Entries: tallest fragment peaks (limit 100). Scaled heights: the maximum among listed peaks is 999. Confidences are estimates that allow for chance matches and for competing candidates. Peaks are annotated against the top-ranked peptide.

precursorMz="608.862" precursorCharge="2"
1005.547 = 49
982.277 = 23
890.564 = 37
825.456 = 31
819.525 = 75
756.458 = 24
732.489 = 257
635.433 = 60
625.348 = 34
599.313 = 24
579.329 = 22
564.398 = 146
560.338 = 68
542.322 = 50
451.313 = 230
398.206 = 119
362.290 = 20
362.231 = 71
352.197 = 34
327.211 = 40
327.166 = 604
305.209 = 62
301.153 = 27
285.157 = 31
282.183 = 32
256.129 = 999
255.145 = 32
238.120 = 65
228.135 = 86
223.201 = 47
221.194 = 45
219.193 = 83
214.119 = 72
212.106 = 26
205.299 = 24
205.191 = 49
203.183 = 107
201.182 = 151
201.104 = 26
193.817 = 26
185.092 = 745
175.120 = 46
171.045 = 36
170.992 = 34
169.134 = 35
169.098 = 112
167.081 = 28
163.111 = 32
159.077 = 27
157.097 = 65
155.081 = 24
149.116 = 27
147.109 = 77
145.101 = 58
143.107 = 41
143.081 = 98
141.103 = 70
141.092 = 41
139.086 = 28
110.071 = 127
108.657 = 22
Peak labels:
mz,ion
256.129,b3
185.092,b2
327.166,b4
732.489,y4
451.313,y1
564.398,y2
398.206,b5
169.098,internal-PA
143.081,internal-AA
228.135,a3
819.525,y5
214.119,internal-AAA
141.103,internal-PA-CO
238.120,b3-H2O
157.097,a2
635.433,y3
890.564,y6
282.183,internal-PAL
285.157,internal-AAAA
167.081,b2-H2O
159.077,internal-AS
ID: (+42.01)-AAAAASPALK(+304.21) - 0.99
Modified residues: acetylation on the N-terminus and an iTRAQ 8-plex tag on K10
Elemental formula: C47[13C]7H93N14[15N]O16
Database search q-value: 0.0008
Species: Capra hircus
Precursor neutral mass: 1215.709 Da

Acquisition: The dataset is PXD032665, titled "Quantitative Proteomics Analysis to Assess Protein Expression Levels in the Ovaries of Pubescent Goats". Sample origin: Capra hircus. Conditions of this sample: strain: Anhui white goat; material: ovary; itraq mix: prepubertal and pubertal ovaries. Enzyme used for proteolysis: trypsin. MS/MS acquired on Q Exactive HF.